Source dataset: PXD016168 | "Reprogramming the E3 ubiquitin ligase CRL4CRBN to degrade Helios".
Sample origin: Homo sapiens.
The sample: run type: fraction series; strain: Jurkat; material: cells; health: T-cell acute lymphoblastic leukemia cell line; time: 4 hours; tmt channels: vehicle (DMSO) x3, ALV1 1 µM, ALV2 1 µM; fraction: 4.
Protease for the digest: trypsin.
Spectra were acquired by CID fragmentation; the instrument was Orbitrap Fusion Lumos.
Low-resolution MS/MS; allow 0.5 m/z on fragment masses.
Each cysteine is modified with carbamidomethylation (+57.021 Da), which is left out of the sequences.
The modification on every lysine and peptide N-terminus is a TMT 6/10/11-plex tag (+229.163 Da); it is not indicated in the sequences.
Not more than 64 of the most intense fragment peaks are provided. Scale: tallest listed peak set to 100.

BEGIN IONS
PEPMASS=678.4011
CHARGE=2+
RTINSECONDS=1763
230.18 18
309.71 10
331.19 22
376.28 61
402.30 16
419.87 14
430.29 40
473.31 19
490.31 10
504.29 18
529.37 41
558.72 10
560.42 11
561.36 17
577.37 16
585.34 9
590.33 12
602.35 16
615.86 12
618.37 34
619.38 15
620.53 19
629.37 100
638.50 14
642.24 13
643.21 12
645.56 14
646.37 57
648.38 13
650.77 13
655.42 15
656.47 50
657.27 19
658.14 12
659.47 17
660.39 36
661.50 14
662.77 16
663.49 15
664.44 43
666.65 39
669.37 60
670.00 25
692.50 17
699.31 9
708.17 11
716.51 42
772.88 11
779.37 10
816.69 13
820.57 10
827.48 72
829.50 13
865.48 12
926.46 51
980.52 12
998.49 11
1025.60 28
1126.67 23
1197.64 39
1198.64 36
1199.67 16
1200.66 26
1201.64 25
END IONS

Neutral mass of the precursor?
M = (m/z − 1.00728) × 2 = 1354.788 Da.

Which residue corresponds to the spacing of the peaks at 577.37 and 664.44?
Gap: 87.07 | Match: serine (S) | Residue mass: 87.03

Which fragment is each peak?
331.19: b(1), 376.28: y(1), 402.30: a(2), 430.29: b(2), 473.31: y(2)-NH3, 490.31: y(2), 529.37: b(3), 577.37: y(3), 664.44: y(4), 669.37: prec-H2O++, 692.50: b(4), 779.37: b(5), 827.48: y(5), 926.46: y(6), 980.52: b(7), 1025.60: y(7)

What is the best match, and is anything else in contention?
TVVYSSNK [confident, 99%]

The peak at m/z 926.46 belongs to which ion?
The annotation at m/z 926.46 is y(6), which stands for the last 6 residues (VYSSNK), charge 1+.

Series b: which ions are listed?
b1, b2, b3, b4, b5 and b7.

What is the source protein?
WD repeat-containing protein 82 (WDR82, Q6UXN9), residues 77 to 84.

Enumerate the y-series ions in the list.
y1, y2, y3, y4, y5, y6 and y7.